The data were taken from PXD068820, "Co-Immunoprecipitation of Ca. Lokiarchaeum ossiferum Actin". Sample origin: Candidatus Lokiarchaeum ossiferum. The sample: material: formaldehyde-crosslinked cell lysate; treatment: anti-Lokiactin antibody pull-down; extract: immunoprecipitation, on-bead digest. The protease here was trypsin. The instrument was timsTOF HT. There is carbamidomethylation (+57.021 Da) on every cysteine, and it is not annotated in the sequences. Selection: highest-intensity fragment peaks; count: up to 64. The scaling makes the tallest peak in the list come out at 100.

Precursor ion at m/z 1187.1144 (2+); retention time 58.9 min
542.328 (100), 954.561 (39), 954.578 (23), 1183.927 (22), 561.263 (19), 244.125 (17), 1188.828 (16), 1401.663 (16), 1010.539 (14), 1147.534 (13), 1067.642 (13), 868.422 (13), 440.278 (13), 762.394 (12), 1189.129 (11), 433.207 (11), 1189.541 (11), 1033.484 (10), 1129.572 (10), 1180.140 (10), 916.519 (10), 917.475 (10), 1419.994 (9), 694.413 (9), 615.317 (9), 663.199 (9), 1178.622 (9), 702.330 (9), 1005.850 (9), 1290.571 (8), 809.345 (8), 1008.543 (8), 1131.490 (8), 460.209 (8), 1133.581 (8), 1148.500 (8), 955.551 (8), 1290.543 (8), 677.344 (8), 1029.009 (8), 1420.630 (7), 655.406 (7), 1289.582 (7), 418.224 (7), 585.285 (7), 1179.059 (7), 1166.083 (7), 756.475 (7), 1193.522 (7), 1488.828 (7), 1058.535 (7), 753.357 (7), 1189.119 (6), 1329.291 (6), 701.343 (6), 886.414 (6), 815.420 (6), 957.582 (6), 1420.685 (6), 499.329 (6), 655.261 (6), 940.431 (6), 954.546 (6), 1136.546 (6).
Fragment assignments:
542.328,y5
655.406,y6
954.561,y9
1067.642,y10
701.343,b6
886.414,b8
1033.484,b9
1148.500,b10
244.125,y2-NH3
1131.490,b10-NH3
1401.663,b13-H2O
Candidate: IDTEELNAFDGTLPTTIPIANK 90%
Mods: none
Theoretical neutral mass: 2372.2111 Da
Mass error: +1.3 ppm
Matched intensity: 32%
Backbone bonds with an ion: 8 of 21
Order not shown by the fragments: I1-L6, N7-A8, G11-T12, P14-T16, P18-K22